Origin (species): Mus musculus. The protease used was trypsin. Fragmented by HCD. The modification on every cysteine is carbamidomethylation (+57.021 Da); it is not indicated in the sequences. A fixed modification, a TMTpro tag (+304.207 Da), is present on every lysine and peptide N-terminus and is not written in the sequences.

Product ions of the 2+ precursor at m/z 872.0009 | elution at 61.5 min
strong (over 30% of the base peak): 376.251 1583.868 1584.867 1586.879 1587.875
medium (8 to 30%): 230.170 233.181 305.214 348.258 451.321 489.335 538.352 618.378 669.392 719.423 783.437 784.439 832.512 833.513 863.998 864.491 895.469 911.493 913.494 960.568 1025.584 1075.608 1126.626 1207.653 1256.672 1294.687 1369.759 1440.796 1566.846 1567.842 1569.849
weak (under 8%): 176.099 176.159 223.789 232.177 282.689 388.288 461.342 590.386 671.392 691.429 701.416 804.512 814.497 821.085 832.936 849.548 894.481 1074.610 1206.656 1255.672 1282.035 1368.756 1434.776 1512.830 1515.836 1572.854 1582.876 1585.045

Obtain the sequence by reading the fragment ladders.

In neutral form, the 2+ precursor at m/z 872.0009 has a mass of 1741.987 Da.

y series, reading in from the C-terminus, initial value water plus a proton (19.018):
y1 451.321: +432.303 = K(+304.21)
y2 538.352: +87.031 = S
y3 669.392: +131.040 = M
y4 783.437: +114.045 = N
y5 911.493: +128.056 = Q
Difference between MH+ and the last y ion: 831.50 = an open gap

b ions, from the N-terminus, starting at a proton (1.007):
b1 376.251: +375.244 = A with the terminal +304.21
b2 489.335: +113.084 = L/I
b3 618.378: +129.043 = E
b4 719.423: +101.045 = T
b5 832.512: +113.089 = L/I
b6 960.568: +128.056 = Q
b7 1074.610: +114.042 = N
How far from the last b ion to MH+ minus water? 650.37 = an open gap

Assigned peptide ALETIQNMSK, theoretical mass 1741.989 Da. Caveat: nothing in these steps tells L from I.

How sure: 99%
Peaks accounted for: 305.21 [cleaved tag], 348.26 [a1], 376.25 [b1], 451.32 [y1], 461.34 [a2], 489.34 [b2], 538.35 [y2], 590.39 [a3], 618.38 [b3], 669.39 [y3], 691.43 [a4], 701.42 [b4-H2O], 719.42 [b4], 783.44 [y4], 804.51 [a5], 814.50 [b5-H2O], 832.51 [b5], 911.49 [y5], 960.57 [b6], 1074.61 [b7]